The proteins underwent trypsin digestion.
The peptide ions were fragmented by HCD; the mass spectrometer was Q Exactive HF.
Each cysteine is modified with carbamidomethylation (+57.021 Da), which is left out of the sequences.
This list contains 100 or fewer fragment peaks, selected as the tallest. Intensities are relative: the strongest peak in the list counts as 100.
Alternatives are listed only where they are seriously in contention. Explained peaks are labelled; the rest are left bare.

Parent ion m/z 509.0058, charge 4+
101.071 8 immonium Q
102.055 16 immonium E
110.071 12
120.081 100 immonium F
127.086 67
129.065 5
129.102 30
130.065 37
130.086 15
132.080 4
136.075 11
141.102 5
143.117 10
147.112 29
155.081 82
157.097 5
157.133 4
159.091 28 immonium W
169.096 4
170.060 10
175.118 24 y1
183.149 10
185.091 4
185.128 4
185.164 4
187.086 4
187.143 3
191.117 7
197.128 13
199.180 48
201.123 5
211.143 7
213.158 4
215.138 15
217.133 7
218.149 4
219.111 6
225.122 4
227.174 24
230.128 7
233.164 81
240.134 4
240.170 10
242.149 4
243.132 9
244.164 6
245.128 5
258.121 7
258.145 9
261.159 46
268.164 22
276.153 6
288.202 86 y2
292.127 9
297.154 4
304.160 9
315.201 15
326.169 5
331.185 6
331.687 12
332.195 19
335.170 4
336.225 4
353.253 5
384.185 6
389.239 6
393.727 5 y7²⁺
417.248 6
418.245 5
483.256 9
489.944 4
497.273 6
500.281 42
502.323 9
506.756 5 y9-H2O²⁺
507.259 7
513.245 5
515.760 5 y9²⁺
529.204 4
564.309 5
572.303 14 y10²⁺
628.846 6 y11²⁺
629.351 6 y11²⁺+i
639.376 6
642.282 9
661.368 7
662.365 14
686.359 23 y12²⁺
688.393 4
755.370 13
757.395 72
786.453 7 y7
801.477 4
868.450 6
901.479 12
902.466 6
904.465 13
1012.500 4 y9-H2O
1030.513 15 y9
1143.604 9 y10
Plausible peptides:
* WFEAQDLLDEAVEQALR - 90%
Mods: none
Molecular formula: C91H137N23O30
Monoisotopic mass: 2031.9902 Da
Explained intensity: 25%
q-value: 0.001